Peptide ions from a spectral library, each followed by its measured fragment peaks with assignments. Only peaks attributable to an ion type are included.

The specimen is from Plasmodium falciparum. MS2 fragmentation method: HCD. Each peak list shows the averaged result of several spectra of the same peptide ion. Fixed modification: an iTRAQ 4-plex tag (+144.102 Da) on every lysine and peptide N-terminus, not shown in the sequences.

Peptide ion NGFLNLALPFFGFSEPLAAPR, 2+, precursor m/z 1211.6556
145.109:20 = whole tag
175.119:11 = y1+
217.083:10 = internal-SE
228.136:14 = internal-LN
255.145:11 = y2-NH3+
259.155:29 = b1+
272.173:18 = y2+
435.248:59 = a3+
463.243:77 = b3+
548.338:11 = a4+
576.325:42 = b4+
624.383:45 = y6+
690.371:100 = b5+
691.366:36 = b5+ 13C
775.458:19 = a6+
803.454:70 = b6+
874.491:82 = b7+
987.575:39 = b8+
1045.561:11 = y19-NH3++
Conf.: 0.99

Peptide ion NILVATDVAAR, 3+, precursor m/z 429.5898
145.109:59 = whole tag
158.092:27 = y1-NH3+
175.119:57 = y1+
259.152:75 = b1+
317.193:36 = y3+
344.241:29 = a2+
372.236:76 = b2+
416.262:100 = y4+
457.326:31 = a3+
485.320:86 = b3+
567.364:10 = b4-NH3+
584.389:49 = b4+
585.382:35 = b4+ 13C
632.336:36 = y6+
703.373:25 = y7+
Conf.: 0.99

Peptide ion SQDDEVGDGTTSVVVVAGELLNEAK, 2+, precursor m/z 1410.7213
145.109:24 = whole tag
228.135:11 = internal-LN
232.141:16 = b1+
244.093:13 = internal-QD
245.078:7 = internal-DE
258.110:8 = internal-AGE
291.216:80 = y1+
357.178:8 = internal-LNE
362.253:54 = y2+
475.229:56 = b3+
491.297:20 = y3+
590.256:100 = b4+
605.340:36 = y4+
691.304:16 = a5+
718.424:26 = y5+
719.299:93 = b5+
790.371:10 = a6+
818.367:48 = b6+
831.509:21 = y6+
875.387:13 = b7+
990.416:40 = b8+
1017.573:27 = y8+
1047.437:6 = b9+
1088.611:30 = y9+
1187.679:16 = y10+
1286.744:10 = y11+
1318.553:9 = b12-H2O+
Conf.: 0.99

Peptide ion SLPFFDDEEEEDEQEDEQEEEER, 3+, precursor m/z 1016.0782
101.071:19 = immonium Q
102.055:62 = immonium E
145.109:23 = whole tag
175.120:75 = y1+
217.083:27 = internal-DE-CO
227.067:24 = internal-DE-H2O
232.142:37 = b1+
240.099:38 = internal-EQ-H2O
241.083:77 = internal-EE-H2O
245.078:72 = internal-DE
245.129:20 = internal-PF
258.109:32 = internal-EQ
259.093:46 = internal-EE
304.163:73 = y2+
317.232:15 = a2+
345.227:97 = b2+
355.126:19 = internal-DEQ-H2O
356.110:38 = internal-DEE-H2O
373.136:23 = internal-DEQ
374.120:21 = internal-DEE
433.206:60 = y3+
507.225:26 = internal-PFFD
544.239:15 = y4-H2O+
561.354:31 = a4+
562.249:67 = y4+
589.349:100 = b4+
622.253:32 = internal-PFFDD
673.280:17 = y5-H2O+
691.292:63 = y5+
708.424:29 = a5+
736.418:41 = b5+
751.295:16 = internal-PFFDDE
801.338:14 = y6-H2O+
802.325:22 = y6-NH3+
819.352:50 = y6+
851.446:50 = b6+
930.383:32 = y7-H2O+
948.391:63 = y7+
966.473:60 = b7+
1063.420:90 = y8+
1095.514:41 = b8+
1174.450:25 = y9-H2O+
1192.463:67 = y9+
1224.554:30 = b9+
1303.492:22 = y10-NH3+
1320.523:26 = y10+
1353.603:19 = b10+
Conf.: 0.99